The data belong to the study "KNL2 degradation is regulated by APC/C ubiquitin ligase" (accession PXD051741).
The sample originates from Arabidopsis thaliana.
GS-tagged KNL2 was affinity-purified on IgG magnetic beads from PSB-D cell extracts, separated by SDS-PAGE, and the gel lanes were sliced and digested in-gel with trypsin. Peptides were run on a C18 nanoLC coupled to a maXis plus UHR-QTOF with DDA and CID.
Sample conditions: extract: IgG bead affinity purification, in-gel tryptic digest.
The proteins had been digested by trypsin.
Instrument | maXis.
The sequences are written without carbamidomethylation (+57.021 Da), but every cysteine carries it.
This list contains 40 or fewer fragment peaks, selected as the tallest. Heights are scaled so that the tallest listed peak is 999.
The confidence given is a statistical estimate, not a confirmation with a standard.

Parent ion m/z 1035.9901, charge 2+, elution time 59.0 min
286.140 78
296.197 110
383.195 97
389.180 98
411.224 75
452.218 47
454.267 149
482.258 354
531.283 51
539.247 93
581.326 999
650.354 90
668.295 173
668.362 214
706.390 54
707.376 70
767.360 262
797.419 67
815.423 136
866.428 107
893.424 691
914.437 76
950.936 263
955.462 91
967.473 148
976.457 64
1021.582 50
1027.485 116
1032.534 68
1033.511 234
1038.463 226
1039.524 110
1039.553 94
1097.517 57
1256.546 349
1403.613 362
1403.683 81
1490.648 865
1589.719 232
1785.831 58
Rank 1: VADPVVSFCETVVESSSMK (0.99)
Molecular formula: C88H143N21O32S2; Calculated mass: 2069.9649 Da; Bonds covered: 13 of 18; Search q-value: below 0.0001
Matched peaks:
m/z 286.140: b3
m/z 296.197: internal-PVV
m/z 383.195: b4
m/z 411.224: internal-DPVV
m/z 452.218: y4
m/z 454.267: a5
m/z 482.258: b5
m/z 539.247: y5
m/z 581.326: b6
m/z 650.354: b7-H2O
m/z 668.295: y6
m/z 668.362: b7
m/z 767.360: y7
m/z 797.419: b8-H2O
m/z 815.423: b8
m/z 866.428: y8
m/z 893.424: y16 2+
m/z 950.936: y17 2+
m/z 967.473: y9
m/z 1027.485: p-NH3 2+
m/z 1256.546: y11
m/z 1403.613: y12
m/z 1403.683: b13
m/z 1490.648: y13
m/z 1589.719: y14
m/z 1785.831: y16